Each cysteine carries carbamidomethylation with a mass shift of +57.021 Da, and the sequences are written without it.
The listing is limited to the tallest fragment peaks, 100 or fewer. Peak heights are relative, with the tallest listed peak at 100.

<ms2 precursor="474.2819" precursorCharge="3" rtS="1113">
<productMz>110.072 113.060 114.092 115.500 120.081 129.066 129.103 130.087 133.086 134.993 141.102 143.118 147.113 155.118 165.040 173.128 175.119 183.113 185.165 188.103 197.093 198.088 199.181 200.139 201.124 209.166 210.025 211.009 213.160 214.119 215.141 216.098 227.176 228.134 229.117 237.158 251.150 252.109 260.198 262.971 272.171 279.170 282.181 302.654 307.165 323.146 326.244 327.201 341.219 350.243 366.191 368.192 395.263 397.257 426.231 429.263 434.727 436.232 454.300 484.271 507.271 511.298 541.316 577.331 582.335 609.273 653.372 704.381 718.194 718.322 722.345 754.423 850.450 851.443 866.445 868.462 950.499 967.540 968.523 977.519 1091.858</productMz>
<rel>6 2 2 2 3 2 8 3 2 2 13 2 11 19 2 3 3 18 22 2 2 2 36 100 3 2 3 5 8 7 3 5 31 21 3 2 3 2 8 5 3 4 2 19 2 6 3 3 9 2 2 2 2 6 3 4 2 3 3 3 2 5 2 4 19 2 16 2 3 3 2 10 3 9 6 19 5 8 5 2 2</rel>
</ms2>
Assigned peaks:
- 147.113: y1 +K
- 260.198: y2 +L
- 397.257: y3 +H
- 511.298: y4 +N
- 582.335: y5 +A
- 653.372: y6 +A
- 754.423: y7 +T
- 868.462: y8 +N
- 967.540: y9 +V
- 484.271: y9^2
- 228.134: b2 +NI
- 341.219: b3 +L
- 454.300: b4 +L
- 129.103: y1-18
- 130.087: y1-17
- 850.450: y8-18
- 851.443: y8-17
- 950.499: y9-17
- 200.139: a2
- 185.165: int. LV-28
- 188.103: int. NT-28
- 198.088: int. NT-18
- 199.181: int. IL-28
- 213.160: int. LV
- 214.119: int. VN
- 216.098: int. NT
- 227.176: int. IL
- 251.150: int. HL
- 252.109: int. NH
- 323.146: int. ANH
- 326.244: int. LLV
- 327.201: int. LVN
- 436.232: int. ANHL
- 110.072: immonium H
Best candidate: NILLVNTAANHLK, 99%
Modifications: none
Molecular formula: C63H109N19O18
Calculated mass: 1419.8198 Da
Precursor mass error: +2.9 ppm
Matched intensity: 69%
From protein: non-specific serine/threonine protein kinase (LOC100830800, I1GS06)
Organism: Brachypodium distachyon
Observed mass: 1419.824 Da

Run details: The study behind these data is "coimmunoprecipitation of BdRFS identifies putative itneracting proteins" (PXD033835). The sample analysed here came from Brachypodium distachyon. Experimental condition: material: leaf; health: healthy; extract: co-immunoprecipitation eluate, in-gel trypsin digest. Protease used: trypsin. Data were collected with HCD fragmentation on Q Exactive HF.